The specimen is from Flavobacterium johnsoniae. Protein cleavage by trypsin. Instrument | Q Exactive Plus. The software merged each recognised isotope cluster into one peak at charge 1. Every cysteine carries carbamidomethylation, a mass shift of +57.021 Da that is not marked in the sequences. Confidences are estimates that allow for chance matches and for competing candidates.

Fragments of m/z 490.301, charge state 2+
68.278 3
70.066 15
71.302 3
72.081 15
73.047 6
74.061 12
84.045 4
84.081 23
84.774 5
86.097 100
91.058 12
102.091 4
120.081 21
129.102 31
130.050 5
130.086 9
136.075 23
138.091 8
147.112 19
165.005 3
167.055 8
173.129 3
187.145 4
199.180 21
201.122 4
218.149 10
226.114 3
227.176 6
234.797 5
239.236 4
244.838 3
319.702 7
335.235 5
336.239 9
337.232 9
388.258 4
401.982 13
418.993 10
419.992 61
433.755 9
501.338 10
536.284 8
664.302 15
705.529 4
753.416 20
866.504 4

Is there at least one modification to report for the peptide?
Modifications to report: none.

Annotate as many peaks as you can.
84.08 → K-NH3 immonium
86.10 → L/I immonium
129.10 → y1-H2O
130.09 → y1-NH3
147.11 → y1
199.18 → a2
201.12 → y2-NH3
218.15 → y2
227.18 → b2
319.70 → y6^2
388.26 → y4
433.76 → y8^2
501.34 → y5
753.42 → y7
866.50 → y8

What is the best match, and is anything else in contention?
- LLDHLGIAK: near certain